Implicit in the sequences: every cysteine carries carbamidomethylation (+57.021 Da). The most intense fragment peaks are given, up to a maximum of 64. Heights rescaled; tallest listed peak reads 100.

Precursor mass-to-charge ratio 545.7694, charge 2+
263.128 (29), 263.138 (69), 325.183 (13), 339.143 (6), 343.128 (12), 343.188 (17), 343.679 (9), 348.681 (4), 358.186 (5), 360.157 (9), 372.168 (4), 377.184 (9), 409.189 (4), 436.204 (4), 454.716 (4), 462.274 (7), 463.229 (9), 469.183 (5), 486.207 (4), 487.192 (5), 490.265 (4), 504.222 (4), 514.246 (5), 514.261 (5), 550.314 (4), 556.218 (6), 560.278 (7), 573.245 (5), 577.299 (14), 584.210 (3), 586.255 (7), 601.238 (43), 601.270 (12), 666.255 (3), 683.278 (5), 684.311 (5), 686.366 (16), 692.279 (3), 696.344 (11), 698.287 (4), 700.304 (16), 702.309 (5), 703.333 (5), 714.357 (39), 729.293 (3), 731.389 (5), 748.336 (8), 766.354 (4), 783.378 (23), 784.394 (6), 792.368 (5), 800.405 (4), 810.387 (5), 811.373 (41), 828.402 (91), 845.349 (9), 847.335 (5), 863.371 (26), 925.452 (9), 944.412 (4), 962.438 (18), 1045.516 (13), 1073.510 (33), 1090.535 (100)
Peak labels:
mz,ion
263.138,y2 +PF
377.184,y3 +N
514.246,y4 +H
601.270,y5 +S
748.336,y6 +F
863.371,y7 +D
962.438,y8 +V
490.265,b4
577.299,b5 +S
714.357,b6 +H
828.402,b7 +N
925.452,b8 +P
463.229,b8++
360.157,y3-NH3
845.349,y7-H2O
944.412,y8-H2O
325.183,b3-H2O
560.278,b5-NH3
696.344,b6-H2O
348.681,b6-H2O++
810.387,b7-H2O
811.373,b7-NH3
454.716,b8-NH3++
462.274,a4
686.366,a6
800.405,a7
1090.535,parent
339.143,int SHN
372.168,int FSH
486.207,int FSHN
487.192,int DFSH
Likeliest peptide: KVDFSHNPF
Conf.: 0.99
Formula: C51H71N13O14
Error: -0.1 ppm
Explained intensity: 65%
Protein: Aspartate--tRNA(Asp/Asn) ligase (aspS, Q9A734)
Position in protein: 463-471
Protein's organism: Caulobacter vibrioides
Peptide ends: one end was not made by the enzyme
Residues the ladder does not order: none

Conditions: Sampled organism(s): Caulobacter vibrioides NA1000. Experimental condition: strain: NA1000; material: whole cells. Proteolysis was carried out with trypsin. Instrument of acquisition: timsTOF Pro.